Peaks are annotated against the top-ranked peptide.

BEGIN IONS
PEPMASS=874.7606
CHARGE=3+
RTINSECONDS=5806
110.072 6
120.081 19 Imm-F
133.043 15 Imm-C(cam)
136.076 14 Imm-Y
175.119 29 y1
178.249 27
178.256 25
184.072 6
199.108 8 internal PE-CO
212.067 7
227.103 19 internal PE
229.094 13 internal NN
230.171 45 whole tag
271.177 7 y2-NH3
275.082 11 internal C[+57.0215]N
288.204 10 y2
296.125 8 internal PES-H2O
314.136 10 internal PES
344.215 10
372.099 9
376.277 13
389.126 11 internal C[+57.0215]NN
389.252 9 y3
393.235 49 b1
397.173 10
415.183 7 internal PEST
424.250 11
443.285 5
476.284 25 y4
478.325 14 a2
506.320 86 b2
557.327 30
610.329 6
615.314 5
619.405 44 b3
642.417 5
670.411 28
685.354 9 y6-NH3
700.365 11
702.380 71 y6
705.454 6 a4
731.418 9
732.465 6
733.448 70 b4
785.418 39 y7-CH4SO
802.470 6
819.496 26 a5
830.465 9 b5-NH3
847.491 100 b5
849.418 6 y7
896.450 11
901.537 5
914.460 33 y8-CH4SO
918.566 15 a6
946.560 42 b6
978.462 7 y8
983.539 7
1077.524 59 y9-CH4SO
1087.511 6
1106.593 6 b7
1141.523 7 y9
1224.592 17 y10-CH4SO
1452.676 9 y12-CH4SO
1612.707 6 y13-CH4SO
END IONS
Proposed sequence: [+229.1629]-YIINNVC[+57.0215]NNFYEM[+15.9949]PESTIR
Chance of being right: 0.99
Alternatives: none
Chemical formula: C112[13C]4H177N28[15N]O36S2 | Theoretical neutral mass: 2621.2457 Da | Intensity explained: 79% | Protein match: 4Fe-4S ferredoxin, iron-sulfur binding (Dhaf_0257, B8G0Q6) | Protein positions: 419-437 | Observed mass: 2621.260 Da | Order not shown by the fragments: N8-F10, P14-E15

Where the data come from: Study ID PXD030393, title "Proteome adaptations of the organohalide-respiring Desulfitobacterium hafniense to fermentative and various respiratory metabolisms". The material is from Desulfitobacterium hafniense DCB-2. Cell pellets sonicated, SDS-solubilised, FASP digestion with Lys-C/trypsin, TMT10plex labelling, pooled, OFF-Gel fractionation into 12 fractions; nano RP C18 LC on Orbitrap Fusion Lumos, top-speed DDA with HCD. Recorded for this sample: strain: DCB-2; material: cells; extract: OFF-Gel peptide fraction; fraction: 02. The proteins were cleaved with trypsin. Fragmentation by HCD; spectra measured on Orbitrap Fusion Lumos.